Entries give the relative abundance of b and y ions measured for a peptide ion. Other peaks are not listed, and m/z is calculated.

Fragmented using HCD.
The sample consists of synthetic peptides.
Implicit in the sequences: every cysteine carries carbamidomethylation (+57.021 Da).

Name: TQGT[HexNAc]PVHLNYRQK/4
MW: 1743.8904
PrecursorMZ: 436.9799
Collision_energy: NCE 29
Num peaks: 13
147.113 11 y1
230.114 44 b2
287.135 8 b3
385.552 7 y9^3
411.235 2 y6^2
479.764 54 y7^2
529.299 6 y8^2
577.825 100 y9^2
594.336 9 y4
708.379 27 y5
821.463 29 y6
958.522 27 y7
1154.643 4 y9

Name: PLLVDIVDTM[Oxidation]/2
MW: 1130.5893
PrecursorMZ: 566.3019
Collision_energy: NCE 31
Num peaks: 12
166.053 100 y1
211.144 37 b2
267.101 70 y2
324.228 38 b3
382.128 24 y3
423.297 20 b4
481.196 14 y4
538.324 57 b5
651.408 38 b6
750.476 12 b7
865.503 18 b8
966.551 3 b9

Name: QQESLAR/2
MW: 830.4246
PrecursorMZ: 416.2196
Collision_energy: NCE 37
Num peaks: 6
175.119 100 y1
246.156 56 y2
359.240 33 y3
446.272 61 y4
575.315 64 y5
703.373 10 y6

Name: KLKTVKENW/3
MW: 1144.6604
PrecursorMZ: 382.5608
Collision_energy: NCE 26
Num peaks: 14
205.097 87 y1
242.186 34 b2
319.140 9 y2
349.750 6 b6^2
370.281 22 b3
414.271 11 b7^2
452.748 13 y7^2
471.293 100 b8^2
509.290 32 y8^2
570.397 11 b5
576.278 40 y4
675.346 14 y5
776.394 20 y6
827.535 4 b7

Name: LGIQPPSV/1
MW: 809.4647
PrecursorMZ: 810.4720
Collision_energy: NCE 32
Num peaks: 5
205.118 1 y2
284.197 2 b3
302.171 13 y3
399.224 100 y4
412.255 2 b4

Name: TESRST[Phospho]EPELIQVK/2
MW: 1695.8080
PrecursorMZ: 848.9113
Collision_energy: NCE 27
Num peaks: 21
147.113 34 y1
246.181 54 y2
374.240 59 y3
474.231 13 b4
487.324 20 y4
549.211 19 b9^2
600.408 16 y5
605.753 47 b10^2
662.295 20 b11^2
726.324 22 b12^2
733.866 69 y12^2
742.277 26 b6
775.859 33 b13^2
826.503 79 y7
871.319 92 b7
955.546 100 y8
1097.415 39 b9
1210.499 68 b10
1323.583 73 b11
1451.641 38 b12
1550.710 15 b13

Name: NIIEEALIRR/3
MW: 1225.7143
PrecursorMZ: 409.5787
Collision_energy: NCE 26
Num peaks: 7
175.119 2 y1
228.134 6 b2
314.716 3 y5^2
379.238 6 y6^2
443.759 24 y7^2
500.301 100 y8^2
556.843 4 y9^2

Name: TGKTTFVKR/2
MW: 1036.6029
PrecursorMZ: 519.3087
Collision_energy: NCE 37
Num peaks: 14
159.076 6 b2
175.119 58 y1
287.171 7 b3
303.214 4 y2
376.227 3 y6^2
388.219 10 b4
402.282 8 y3
440.274 8 y7^2
468.785 8 y8^2
549.351 20 y4
650.398 49 y5
751.446 100 y6
879.541 5 y7
936.562 5 y8

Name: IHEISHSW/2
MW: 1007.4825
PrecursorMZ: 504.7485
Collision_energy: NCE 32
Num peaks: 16
205.097 29 y1
251.150 75 b2
292.129 45 y2
359.188 15 b6^2
380.193 48 b3
402.704 13 b7^2
429.188 19 y3
448.206 100 y7^2
493.277 6 b4
516.220 19 y4
580.309 13 b5
629.304 16 y5
717.368 6 b6
758.347 49 y6
804.400 5 b7
895.406 8 y7

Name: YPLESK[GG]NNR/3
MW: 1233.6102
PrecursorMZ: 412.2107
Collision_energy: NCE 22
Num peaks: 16
175.119 4 y1
261.123 10 b2
289.162 9 y2
323.175 2 y4^2
366.691 7 y5^2
403.205 30 y3
416.714 3 b6^2
431.212 4 y6^2
473.735 1 b7^2
487.754 27 y7^2
503.250 8 b4
536.281 100 y8^2
645.343 2 y4
732.375 8 y5
861.417 7 y6
974.501 2 y7

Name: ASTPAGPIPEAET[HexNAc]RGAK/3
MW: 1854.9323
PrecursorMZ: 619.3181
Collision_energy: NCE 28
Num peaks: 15
147.113 2 y1
159.076 6 b2
260.124 3 b3
368.203 2 y5^2
428.214 1 b5
468.243 3 y7^2
581.291 22 y9^2
582.288 4 b7
686.359 14 y11^2
714.870 48 y12^2
750.389 24 y13^2
798.915 100 y14^2
849.439 7 y15^2
935.479 3 y7
1161.575 18 y9

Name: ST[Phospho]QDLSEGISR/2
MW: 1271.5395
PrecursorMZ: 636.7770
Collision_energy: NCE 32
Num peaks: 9
175.119 13 y1
262.151 19 y2
375.235 3 y3
432.257 37 y4
561.299 29 y5
648.331 100 y6
761.415 47 y7
876.442 81 y8
1004.501 14 y9

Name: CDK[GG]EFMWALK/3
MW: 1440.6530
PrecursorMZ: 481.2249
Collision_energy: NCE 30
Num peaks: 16
147.113 34 y1
259.160 3 y4^2
260.197 35 y2
276.065 14 b2
324.126 4 b4^2
324.681 7 y5^2
331.234 40 y3
398.215 4 y6^2
517.313 100 y4
518.203 9 b3
647.245 17 b4
648.354 48 y5
794.314 12 b5
795.422 25 y6
924.465 7 y7
925.354 4 b6

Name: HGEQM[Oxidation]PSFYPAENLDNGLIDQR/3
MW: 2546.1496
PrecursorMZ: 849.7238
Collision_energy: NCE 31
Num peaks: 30
175.119 9 y1
195.088 2 b2
300.116 13 b5^2
303.178 100 y2
324.130 2 b3
392.158 7 b7^2
418.204 27 y3
452.189 13 b4
465.692 3 b8^2
531.289 22 y4
547.224 5 b9^2
595.750 4 b10^2
599.224 46 b5
644.373 7 y5
696.277 1 b6
701.394 24 y6
727.865 14 y13^2
783.309 11 b7
815.437 40 y7
952.399 2 b17^2
1043.548 17 y9
1093.441 77 b9
1157.591 23 y10
1261.531 7 b11
1286.634 14 y11
1357.671 10 y12
1390.573 5 b12
1454.723 30 y13
1504.616 2 b13
1617.787 2 y14